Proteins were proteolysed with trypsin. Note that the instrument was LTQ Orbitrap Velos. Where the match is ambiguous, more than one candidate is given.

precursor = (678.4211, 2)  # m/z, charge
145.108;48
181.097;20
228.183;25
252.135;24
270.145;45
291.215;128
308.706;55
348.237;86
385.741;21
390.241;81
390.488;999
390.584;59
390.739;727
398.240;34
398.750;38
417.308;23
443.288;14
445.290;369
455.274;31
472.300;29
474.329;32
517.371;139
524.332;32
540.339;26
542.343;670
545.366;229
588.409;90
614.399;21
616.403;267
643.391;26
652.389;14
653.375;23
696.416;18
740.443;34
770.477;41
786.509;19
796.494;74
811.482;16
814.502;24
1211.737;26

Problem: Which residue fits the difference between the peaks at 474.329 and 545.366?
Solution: For a gap of 71.037, the match is alanine (A), with residue mass 71.037.

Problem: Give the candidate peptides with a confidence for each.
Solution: [+144.1021]-K[+144.1021]GAAPTPPGK[+144.1021] - 0.99

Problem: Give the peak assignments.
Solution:
ion	m/z
whole tag	145.108
PPG internal	252.135
APT internal	270.145
y1	291.215
y2	348.237
b6-18^2	398.750
b1	417.308
y3	445.290
b2	474.329
a3	517.371
y4-18	524.332
y4	542.343
b3	545.366
a4	588.409
b4	616.403
y5	643.391
y6	740.443
a6	786.509
b6-18	796.494
y7	811.482
b6	814.502

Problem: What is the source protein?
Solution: Treacle protein (TCOF1, Q13428), residues 909 to 918.

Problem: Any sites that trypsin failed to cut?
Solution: 1 missed: after K1.